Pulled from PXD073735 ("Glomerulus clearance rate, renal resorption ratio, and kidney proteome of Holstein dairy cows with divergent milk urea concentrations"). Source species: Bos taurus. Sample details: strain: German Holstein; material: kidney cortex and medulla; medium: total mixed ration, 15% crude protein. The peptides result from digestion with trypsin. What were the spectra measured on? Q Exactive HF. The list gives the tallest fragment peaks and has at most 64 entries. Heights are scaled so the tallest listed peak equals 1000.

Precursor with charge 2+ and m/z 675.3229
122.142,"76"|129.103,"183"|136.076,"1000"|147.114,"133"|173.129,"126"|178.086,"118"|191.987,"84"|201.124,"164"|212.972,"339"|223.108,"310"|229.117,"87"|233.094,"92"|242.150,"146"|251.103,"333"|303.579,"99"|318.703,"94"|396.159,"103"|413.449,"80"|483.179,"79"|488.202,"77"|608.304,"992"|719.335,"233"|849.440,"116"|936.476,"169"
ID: YSYSLQPGGSYK
P(correct): 0.90
Mods: none
Mass error: +1.0 ppm
Explained intensity: 80%
Cleavages seen: 5 of 11
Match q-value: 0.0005
Taxon: Bos taurus
Neutral mass: 1348.631 Da
Residues the ladder does not order: Y1-S2, L5-Q6, P7-Y11
Assigned peaks:
136.08  Imm-Y
608.30  y6
251.10  b2
223.11  a2
719.34  y7-NH3
129.10  y1-H2O
936.48  y9
201.12  internal SL
242.15  internal LQ
147.11  y1
173.13  internal SL-CO
849.44  y8
396.16  b3-H2O
233.09  b2-H2O
483.18  b4-H2O